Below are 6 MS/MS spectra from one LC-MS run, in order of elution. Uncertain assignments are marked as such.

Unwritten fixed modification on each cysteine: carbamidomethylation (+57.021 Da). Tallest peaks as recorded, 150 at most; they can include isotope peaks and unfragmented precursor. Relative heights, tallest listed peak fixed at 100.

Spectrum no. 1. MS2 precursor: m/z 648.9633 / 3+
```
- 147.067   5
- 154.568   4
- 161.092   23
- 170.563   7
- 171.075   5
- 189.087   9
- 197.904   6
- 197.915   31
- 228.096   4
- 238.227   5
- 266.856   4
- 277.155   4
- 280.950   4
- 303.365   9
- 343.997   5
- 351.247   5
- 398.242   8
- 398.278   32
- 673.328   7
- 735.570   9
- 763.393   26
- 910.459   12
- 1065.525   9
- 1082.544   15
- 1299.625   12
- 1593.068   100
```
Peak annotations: y7 at 763.393, y8 at 910.459, y10 at 1082.544, b2 at 189.087, y10-NH3 at 1065.525, b2-H2O at 171.075, b3-H2O at 228.096, a2 at 161.092
Putative peptide: TSGSAENSEATFSESANKK
Estimated confidence: 60%
Not ruled out: another sequence or form [40%]

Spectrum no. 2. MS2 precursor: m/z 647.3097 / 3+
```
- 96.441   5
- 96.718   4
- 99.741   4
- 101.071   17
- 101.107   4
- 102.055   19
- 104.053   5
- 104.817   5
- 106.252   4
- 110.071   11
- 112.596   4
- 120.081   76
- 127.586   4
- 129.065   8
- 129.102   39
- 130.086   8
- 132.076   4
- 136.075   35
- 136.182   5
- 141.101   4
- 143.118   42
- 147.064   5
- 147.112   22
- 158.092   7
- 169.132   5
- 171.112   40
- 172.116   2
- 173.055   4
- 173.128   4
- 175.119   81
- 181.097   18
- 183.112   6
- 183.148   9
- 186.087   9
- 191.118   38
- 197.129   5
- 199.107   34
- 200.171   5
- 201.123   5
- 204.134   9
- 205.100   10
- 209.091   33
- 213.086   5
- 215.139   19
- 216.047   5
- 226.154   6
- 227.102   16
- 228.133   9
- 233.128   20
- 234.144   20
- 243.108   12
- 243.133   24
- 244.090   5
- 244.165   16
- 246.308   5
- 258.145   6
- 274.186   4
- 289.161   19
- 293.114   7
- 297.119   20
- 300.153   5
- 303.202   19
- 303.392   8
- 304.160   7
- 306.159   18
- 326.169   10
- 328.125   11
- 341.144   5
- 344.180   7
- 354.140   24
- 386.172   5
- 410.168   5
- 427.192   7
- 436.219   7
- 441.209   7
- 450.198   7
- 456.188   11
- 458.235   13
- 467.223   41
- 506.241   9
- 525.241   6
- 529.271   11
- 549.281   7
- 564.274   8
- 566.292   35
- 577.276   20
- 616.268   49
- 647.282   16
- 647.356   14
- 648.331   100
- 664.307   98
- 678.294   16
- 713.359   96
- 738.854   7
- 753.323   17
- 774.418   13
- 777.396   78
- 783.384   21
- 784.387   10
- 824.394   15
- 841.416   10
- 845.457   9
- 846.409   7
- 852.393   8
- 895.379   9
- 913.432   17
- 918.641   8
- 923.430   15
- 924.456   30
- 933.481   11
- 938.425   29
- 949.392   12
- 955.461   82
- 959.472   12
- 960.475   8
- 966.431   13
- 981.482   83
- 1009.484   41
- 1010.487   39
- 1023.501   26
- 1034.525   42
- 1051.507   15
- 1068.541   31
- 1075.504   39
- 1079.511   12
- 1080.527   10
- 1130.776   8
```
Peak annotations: y1 at 175.119, y2 at 289.161, y5 at 616.268, y6 at 753.323, y7 at 852.393, y8 at 923.430, y10 at 1079.511, b2 at 243.133, b3 at 344.180, y1-NH3 at 158.092, b3-H2O at 326.169, a2 at 215.139, imm(E) at 102.055, imm(M) at 104.053, imm(H) at 110.071
Putative peptide: LETMLGDTGVAVHPDDNR
Estimated confidence: 90%
Not ruled out: none
Likely also present: EPINQFVYER (2+, m/z 647.82): b2 at 227.102, y2 at 304.160, y3 at 467.223, y4 at 566.292, y5 at 713.359, y6 at 841.416, y7 at 955.461, y8 at 1068.541

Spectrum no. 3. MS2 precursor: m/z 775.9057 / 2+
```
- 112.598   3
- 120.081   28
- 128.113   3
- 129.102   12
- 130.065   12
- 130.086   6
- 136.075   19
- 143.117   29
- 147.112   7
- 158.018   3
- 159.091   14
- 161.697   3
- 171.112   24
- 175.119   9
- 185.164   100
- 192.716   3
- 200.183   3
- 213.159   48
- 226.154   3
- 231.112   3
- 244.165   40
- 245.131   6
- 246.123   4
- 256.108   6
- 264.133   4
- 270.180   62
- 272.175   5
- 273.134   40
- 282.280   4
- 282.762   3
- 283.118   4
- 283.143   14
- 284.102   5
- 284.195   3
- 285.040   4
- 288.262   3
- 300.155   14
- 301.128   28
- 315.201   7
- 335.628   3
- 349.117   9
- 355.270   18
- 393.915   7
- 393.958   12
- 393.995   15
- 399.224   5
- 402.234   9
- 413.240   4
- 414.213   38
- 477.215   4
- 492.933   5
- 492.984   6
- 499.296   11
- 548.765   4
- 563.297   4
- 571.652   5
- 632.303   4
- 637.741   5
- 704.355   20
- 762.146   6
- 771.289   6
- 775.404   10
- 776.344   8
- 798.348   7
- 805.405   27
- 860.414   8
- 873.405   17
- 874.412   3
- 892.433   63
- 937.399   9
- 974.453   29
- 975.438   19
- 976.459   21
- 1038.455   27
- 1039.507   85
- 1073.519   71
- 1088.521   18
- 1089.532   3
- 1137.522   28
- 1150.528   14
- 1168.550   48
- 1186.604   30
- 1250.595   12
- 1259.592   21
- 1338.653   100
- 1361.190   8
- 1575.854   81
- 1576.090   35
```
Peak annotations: y1 at 147.112, y2 at 244.165, y3 at 315.201, y4 at 402.234, y7 at 704.355, y8 at 805.405, y9 at 892.433, y10 at 1039.507, y11 at 1168.550, y13 at 1338.653, b2 at 213.159, b3 at 270.180, y1-H2O at 129.102, y1-NH3 at 130.086, y2-H2O at 226.154, y11-H2O at 1150.528, a2 at 185.164, internal IG-CO at 143.117, internal IG at 171.112, internal IGL at 284.195, internal GLE at 300.155, internal IGLE at 413.240, imm(F) at 120.081
Putative peptide: VIGLEFSTSNTSAPK
Estimated confidence: 99%
Not ruled out: none
Likely also present: NWIVTGSDDM(ox)QLR (2+, m/z 775.86): y1 at 175.119, b2 at 301.128, b3 at 414.213, y4 at 563.297, b8 at 873.405, y8 at 937.399, y9 at 1038.455, y10 at 1137.522, y11 at 1250.595

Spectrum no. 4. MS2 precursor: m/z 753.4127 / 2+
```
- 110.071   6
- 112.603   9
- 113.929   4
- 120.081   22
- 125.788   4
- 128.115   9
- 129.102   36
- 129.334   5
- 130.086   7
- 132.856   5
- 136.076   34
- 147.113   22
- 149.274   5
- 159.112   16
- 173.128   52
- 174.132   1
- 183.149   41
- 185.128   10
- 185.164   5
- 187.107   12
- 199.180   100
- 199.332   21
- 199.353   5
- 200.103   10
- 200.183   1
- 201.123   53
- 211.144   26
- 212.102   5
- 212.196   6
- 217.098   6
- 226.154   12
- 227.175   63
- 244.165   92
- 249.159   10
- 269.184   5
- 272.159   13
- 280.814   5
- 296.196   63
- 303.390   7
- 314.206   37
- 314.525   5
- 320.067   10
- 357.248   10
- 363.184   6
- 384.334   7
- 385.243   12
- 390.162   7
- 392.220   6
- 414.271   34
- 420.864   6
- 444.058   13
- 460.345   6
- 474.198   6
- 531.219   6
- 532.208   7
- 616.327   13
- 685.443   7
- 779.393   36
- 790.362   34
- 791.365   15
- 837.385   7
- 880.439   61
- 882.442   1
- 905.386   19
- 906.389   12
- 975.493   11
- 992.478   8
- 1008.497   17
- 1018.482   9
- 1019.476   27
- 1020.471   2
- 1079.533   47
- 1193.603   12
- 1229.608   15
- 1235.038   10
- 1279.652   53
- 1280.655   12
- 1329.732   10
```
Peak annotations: y1 at 147.113, y2 at 244.165, y3 at 357.248, y4 at 414.271, y6 at 616.327, y7 at 779.393, y8 at 880.439, y9 at 1008.497, y10 at 1079.533, y12 at 1279.652, b2 at 227.175, b3 at 314.206, y1-H2O at 129.102, y1-NH3 at 130.086, y2-H2O at 226.154, b3-H2O at 296.196, a2 at 199.180, internal LS-CO at 173.128, internal LP-CO at 183.149, internal LA at 185.128, internal AQ at 200.103, internal LS at 201.123, internal LP at 211.144, internal SLA at 272.159, internal LSLA at 385.243, imm(Y) at 136.076, internal LS-CO isotope at 174.132, y12 isotope at 1280.655
Putative peptide: ILSLAQTYSDGLPK
Estimated confidence: 99%
Not ruled out: none

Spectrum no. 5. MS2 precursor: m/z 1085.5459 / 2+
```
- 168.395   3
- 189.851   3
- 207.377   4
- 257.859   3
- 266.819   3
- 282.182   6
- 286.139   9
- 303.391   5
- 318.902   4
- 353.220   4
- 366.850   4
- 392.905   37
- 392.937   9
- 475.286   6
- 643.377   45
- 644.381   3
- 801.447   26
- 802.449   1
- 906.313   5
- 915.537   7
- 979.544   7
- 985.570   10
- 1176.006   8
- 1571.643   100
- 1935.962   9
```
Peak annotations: y4 at 475.286, y6 at 643.377, y8 at 801.447, y10 at 985.570, b3 at 286.139, internal PAI at 282.182, internal APAI at 353.220, y6 isotope at 644.381, y8 isotope at 802.449
Putative peptide: LGDIDGDGIDDVAISAPAIQSK
Estimated confidence: 60%
Not ruled out: another sequence or form [40%]

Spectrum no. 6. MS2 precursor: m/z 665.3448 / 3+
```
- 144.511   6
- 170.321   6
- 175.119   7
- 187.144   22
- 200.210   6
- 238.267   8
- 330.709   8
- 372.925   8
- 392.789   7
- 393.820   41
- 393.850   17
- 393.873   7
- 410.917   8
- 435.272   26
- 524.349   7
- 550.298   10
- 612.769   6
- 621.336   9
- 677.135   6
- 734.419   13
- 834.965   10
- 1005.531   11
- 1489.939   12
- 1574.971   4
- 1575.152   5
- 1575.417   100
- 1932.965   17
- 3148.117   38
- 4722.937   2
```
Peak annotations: y1 at 175.119, y3 at 435.272, y4 at 550.298, y5 at 621.336, y6 at 734.419, y9 at 1005.531, a2 at 187.144
Putative peptide: TIFQAEIDAAAELADFLR
Estimated confidence: 90%
Not ruled out: none

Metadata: Sample: Schistosoma mansoni. Experimental condition: material: esophageal fragment of adult worm; time: adult, 45 days after mouse infection. Enzymatic digestion was performed using trypsin. The instrument used was Q Exactive HF.